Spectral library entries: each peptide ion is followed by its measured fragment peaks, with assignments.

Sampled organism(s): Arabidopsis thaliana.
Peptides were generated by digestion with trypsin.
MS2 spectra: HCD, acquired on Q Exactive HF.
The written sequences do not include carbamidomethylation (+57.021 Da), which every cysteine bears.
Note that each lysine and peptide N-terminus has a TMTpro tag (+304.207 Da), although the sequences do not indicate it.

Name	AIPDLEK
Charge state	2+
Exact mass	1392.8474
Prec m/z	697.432
110.072,"18"; 112.087,"14"; 115.087,"8"
116.071,"6"; 120.081,"30"; 136.076,"67"
140.082,"9"; 158.093,"14"; 173.150,"6"
175.119,"48"; 229.130,"6"; 230.171,"52"
232.177,"10"; 244.093,"7"; 246.157,"30"
255.146,"35"; 272.172,"43"; 305.215,"47" "intact tag"
348.257,"18" "a1"; 371.241,"6"; 376.252,"100" "b1"
376.286,"8"; 388.288,"10"; 404.283,"19"
418.299,"10"; 420.242,"9"; 440.283,"7"
451.320,"52" "y1"; 461.341,"14" "a2"; 468.279,"9"
473.284,"57"; 475.321,"10"; 489.336,"51" "b2"
562.353,"6" "y2-H2O"; 580.363,"11" "y2"; 588.404,"7"
665.395,"14"; 681.372,"13"; 682.375,"22"
693.448,"19" "y3"; 701.415,"15" "b4"; 711.364,"23"
717.446,"10"; 751.411,"6"; 782.437,"13"
788.485,"7"; 858.431,"15"; 859.435,"24"
905.527,"43" "y5"; 925.461,"11"; 1022.498,"12"
1163.568,"8"; 1170.647,"7"; 1172.656,"8"
1174.665,"11"; 1218.583,"10"; 1219.584,"11"
1220.589,"15"; 1232.597,"8"; 1233.596,"16"
1234.599,"23"; 1235.604,"54"; 1236.606,"73"
1237.610,"74"
ID confidence: very high